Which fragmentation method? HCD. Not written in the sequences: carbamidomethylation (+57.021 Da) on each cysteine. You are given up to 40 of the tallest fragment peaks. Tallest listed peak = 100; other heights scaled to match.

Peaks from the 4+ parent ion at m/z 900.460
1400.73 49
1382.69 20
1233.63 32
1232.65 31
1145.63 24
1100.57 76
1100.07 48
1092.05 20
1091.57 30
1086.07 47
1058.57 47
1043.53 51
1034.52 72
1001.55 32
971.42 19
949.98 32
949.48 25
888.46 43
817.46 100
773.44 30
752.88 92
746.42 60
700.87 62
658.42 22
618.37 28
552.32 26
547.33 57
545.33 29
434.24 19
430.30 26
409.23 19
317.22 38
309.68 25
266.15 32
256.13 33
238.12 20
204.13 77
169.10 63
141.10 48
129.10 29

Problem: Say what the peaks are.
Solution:
129.10 → y1-H2O
141.10 → internal PA-CO
169.10 → internal PA
204.13 → y2
238.12 → internal APS-H2O
256.13 → internal APS
266.15 → b3
317.22 → y3
430.30 → y4
434.24 → b5
545.33 → y5
547.33 → b6
552.32 → internal PALAQA
618.37 → b7
658.42 → y6
700.87 → y14++
746.42 → b8
752.88 → b15++
773.44 → y7
817.46 → b9
888.46 → y8
949.48 → b19++
949.98 → b19++ isotope
1001.55 → b11
1034.52 → b21-H2O++
1043.53 → b21++
1058.57 → y10
1091.57 → b22-NH3++
1100.07 → b22++
1100.57 → b22++ isotope
1232.65 → y12
1400.73 → y14

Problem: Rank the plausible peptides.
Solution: PPAPALAQAPSMESRPPAQTSLPASSGLDDLDLLGK (0.90)